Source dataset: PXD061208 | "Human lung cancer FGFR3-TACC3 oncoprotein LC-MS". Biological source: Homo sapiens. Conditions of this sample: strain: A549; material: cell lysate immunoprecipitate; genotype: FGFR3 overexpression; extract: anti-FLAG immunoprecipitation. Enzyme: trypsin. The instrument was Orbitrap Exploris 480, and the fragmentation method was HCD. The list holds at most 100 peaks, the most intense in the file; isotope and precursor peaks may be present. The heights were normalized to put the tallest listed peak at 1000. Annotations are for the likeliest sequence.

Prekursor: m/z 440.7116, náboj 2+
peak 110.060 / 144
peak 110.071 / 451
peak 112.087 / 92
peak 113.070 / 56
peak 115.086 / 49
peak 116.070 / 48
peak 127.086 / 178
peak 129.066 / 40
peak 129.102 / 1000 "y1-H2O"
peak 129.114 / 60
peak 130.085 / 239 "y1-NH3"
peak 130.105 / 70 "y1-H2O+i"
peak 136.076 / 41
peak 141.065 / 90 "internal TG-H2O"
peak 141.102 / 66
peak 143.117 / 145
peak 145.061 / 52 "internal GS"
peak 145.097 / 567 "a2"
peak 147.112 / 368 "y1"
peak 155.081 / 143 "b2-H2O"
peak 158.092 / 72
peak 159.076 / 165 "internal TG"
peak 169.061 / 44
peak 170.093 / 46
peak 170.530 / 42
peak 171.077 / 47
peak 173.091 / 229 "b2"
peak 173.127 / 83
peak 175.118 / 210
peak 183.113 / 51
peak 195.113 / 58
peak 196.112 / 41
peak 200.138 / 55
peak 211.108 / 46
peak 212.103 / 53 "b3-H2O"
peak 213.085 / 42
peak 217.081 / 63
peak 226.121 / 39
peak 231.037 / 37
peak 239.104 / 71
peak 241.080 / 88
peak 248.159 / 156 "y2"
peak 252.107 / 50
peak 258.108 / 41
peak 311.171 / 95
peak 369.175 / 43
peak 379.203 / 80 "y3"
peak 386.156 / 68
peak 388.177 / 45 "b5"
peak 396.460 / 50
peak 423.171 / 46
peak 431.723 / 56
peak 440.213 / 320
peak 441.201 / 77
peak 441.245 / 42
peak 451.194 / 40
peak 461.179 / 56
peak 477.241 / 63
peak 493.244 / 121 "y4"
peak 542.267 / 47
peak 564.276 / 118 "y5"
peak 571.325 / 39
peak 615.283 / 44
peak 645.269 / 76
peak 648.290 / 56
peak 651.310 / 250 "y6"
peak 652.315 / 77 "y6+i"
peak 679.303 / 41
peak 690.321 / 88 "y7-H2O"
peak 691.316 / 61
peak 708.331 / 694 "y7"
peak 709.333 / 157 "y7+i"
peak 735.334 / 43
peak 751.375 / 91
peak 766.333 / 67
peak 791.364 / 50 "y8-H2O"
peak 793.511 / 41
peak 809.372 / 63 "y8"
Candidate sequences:
- ATGSANMTK (99%)
Modified residues: none
Calculated monoisotopic mass: 879.4120 Da
Precursor error: -3.8 ppm
Cleavages seen: 8 of 8
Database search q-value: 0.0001
Observed mass: 879.409 Da